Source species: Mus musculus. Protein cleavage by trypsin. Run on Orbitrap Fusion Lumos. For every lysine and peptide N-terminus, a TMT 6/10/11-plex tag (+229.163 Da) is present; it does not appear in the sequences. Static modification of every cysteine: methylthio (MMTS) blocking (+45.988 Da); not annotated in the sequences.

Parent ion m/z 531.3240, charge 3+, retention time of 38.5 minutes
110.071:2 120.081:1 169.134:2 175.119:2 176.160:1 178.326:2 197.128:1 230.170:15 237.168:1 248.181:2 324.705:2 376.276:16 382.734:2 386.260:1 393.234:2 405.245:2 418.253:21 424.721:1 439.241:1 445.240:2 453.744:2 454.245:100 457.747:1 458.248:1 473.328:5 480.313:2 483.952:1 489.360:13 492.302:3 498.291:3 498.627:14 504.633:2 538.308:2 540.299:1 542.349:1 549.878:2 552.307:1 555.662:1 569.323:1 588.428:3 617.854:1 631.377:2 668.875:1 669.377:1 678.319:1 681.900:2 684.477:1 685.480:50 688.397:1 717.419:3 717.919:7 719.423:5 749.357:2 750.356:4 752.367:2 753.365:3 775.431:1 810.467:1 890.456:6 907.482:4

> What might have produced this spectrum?
YVRGSDPVLK
Confidence: secure

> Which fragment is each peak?
169.134 is int. PV-CO; 197.128 is int. PV; 230.170 is tag ion; 324.705 is b3++; 376.276 is y1; 393.234 is b1; 445.240 is b6-H2O++; 454.245 is b6++; 489.360 is y2; 492.302 is b2; 552.307 is b8++; 588.428 is y3; 631.377 is b3-NH3; 685.480 is y4; 688.397 is b4-NH3; 775.431 is b5-NH3; 890.456 is b6-NH3; 907.482 is b6